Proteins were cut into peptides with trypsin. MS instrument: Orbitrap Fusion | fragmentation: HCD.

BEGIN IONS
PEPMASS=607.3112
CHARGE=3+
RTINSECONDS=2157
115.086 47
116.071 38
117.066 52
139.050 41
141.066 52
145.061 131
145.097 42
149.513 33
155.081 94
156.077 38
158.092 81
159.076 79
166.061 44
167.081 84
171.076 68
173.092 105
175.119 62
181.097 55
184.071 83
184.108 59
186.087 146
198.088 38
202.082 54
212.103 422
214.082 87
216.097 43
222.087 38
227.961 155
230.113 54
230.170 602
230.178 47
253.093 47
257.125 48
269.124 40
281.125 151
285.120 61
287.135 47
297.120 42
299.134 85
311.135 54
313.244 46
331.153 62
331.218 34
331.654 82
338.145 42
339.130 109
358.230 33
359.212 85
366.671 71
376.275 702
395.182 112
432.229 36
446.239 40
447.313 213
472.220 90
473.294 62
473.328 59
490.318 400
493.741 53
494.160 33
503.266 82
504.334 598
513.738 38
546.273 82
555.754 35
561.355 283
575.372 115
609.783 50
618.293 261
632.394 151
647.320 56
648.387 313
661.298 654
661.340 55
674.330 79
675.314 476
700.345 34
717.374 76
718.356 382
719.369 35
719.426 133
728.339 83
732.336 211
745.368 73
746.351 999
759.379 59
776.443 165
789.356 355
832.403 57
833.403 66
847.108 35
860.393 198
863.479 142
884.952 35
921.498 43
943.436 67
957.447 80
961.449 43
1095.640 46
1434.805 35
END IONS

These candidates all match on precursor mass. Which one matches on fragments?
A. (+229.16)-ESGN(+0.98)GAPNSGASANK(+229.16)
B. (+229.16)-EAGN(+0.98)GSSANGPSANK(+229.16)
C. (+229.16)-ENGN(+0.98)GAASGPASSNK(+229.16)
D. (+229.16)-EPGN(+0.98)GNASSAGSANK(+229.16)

A, which is (+229.16)-ESGN(+0.98)GAPNSGASANK(+229.16).

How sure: very high, 99%
What each peak is:
198.088	internal-SGA-H2O
212.103	internal-ASA-H2O
216.097	internal-SGA
230.113	internal-ASA
230.170	intact tag
281.125	internal-PNS-H2O
287.135	internal-GASA
299.134	internal-PNS
331.218	a(1)
359.212	b(1)
376.275	y(1)
473.294	y(2)-NH3
490.318	y(2)
503.266	b(3)
561.355	y(3)
618.293	b(4)
647.320	a(5)
648.387	y(4)
675.314	b(5)
718.356	a(6)
719.426	y(5)
728.339	b(6)-H2O
746.351	b(6)
776.443	y(6)
863.479	y(7)
957.447	b(8)